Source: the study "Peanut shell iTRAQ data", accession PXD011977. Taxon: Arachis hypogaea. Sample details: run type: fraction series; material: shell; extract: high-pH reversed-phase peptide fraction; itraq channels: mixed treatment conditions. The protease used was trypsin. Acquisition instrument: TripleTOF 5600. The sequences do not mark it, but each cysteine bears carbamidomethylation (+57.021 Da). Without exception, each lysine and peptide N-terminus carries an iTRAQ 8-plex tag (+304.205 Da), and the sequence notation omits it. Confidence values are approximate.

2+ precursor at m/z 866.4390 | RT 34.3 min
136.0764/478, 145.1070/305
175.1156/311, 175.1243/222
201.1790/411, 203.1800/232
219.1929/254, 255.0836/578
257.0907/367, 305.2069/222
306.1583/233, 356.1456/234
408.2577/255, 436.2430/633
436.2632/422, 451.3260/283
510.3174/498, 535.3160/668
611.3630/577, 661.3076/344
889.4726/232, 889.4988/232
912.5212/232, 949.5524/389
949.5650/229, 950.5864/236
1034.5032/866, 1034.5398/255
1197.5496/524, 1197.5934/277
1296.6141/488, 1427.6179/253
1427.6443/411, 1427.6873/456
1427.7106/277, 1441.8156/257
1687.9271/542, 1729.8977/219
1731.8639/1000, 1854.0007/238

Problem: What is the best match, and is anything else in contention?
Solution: MVYPYLPEEMR
Conf.: 99%
Also possible: -

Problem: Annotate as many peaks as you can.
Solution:
136.0764  immonium Y
175.1156  y1
306.1583  y2
408.2577  a1
436.2430  b1
535.3160  b2
661.3076  y5
1034.5032  y8
1197.5496  y9
1296.6141  y10
1731.8639  p

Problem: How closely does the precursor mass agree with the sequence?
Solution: m/z (calc) = 866.4412; error = -2.5 ppm.

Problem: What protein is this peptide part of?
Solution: Protein TIC 40, chloroplastic (Ahy_A01g004188, A0A445EVK2), residues 204 to 214.